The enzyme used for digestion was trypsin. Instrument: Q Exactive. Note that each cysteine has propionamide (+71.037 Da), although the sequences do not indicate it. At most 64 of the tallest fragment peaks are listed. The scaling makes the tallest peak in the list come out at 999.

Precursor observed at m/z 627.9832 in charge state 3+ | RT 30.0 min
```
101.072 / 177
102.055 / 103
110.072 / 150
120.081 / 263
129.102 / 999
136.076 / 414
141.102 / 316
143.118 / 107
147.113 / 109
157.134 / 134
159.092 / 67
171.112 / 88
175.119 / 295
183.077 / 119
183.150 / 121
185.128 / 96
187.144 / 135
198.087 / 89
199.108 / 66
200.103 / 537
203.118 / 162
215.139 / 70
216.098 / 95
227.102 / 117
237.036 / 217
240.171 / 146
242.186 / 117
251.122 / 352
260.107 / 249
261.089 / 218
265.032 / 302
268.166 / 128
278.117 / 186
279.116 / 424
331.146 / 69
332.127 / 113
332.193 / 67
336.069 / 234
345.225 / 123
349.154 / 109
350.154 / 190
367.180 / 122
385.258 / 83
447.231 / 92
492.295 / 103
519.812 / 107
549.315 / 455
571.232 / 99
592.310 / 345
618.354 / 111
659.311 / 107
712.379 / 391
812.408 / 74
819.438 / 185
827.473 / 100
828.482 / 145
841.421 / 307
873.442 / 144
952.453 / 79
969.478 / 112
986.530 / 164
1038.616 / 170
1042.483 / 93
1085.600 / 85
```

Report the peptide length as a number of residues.
It has 16 residues.

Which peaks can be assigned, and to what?
175.119 y1, 345.225 y3, 492.295 y4, 549.315 y5, 712.379 y6, 841.421 y7, 969.478 y8, 242.186 b2, 812.408 b7, 952.453 y8-NH3, 571.232 int. PETNE, 101.072 imm. Q, 102.055 imm. E, 120.081 imm. F, 136.076 imm. Y

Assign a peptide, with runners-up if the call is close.
LKPETNETQEYGFGLR [99%]

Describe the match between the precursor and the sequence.
That is an error of +0.5 ppm, since the calculated m/z is 627.9829.

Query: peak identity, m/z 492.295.
The signal at m/z 492.295 corresponds to y4, namely the last 4 residues (FGLR), charge 1+.

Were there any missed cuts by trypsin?
None.